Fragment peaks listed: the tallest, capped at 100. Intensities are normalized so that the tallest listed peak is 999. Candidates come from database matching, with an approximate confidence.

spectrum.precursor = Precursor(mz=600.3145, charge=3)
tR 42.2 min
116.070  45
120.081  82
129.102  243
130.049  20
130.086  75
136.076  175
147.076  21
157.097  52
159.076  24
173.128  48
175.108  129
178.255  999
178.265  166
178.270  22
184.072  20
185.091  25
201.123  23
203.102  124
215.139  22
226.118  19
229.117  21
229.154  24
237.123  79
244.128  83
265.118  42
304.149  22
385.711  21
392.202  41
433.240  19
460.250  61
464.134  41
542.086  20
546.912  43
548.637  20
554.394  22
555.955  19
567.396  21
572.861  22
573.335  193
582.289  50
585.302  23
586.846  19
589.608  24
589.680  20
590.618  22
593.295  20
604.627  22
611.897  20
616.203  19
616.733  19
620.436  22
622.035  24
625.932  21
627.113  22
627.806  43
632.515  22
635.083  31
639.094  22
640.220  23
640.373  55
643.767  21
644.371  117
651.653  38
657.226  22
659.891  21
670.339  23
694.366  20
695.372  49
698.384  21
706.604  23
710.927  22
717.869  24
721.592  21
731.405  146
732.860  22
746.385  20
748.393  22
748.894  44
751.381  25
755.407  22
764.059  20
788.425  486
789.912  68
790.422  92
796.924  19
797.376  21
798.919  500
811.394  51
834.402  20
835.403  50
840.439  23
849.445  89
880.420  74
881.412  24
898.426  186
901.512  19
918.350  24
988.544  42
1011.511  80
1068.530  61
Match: TTSTRTYSLGSALRPST
Confidence in the match: confident, 99%
Also possible: nothing close
PTMs: none
Calculated monoisotopic mass: 1797.9221 Da
Precursor error: -0.2 ppm
Source protein: Vimentin (VIM, P08670)
Location: 32-48
Organism: Homo sapiens
Neutral mass: 1797.922 Da
Fragment ions: {"136.076": "Y immonium", "159.076": "int SA", "173.128": "int SL-CO", "175.108": "a2", "185.091": "b2-H2O", "201.123": "int SL", "203.102": "b2", "237.123": "int TY-CO", "265.118": "int TY", "304.149": "y3", "385.711": "y8-H2O 2+", "460.250": "y4", "573.335": "y5", "644.371": "y6", "670.339": "b13 2+", "731.405": "y7", "748.393": "b14 2+", "755.407": "y14 2+", "788.425": "y8", "789.912": "y15-H2O 2+", "796.924": "b15 2+", "798.919": "y15 2+", "811.394": "b7", "840.439": "b16 2+", "849.445": "y16 2+", "880.420": "b8-H2O", "898.426": "b8", "901.512": "y9", "988.544": "y10", "1011.511": "b9", "1068.530": "b10"}

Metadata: organism=Homo sapiens. Experimental condition: material: brain tumor tissue; clinical group: medulloblastoma; extract: HLA class II immunoprecipitation (Tü39 and L243). Peptides analyzed as is, no protease digest. Spectra were recorded on Orbitrap Fusion Lumos using HCD fragmentation.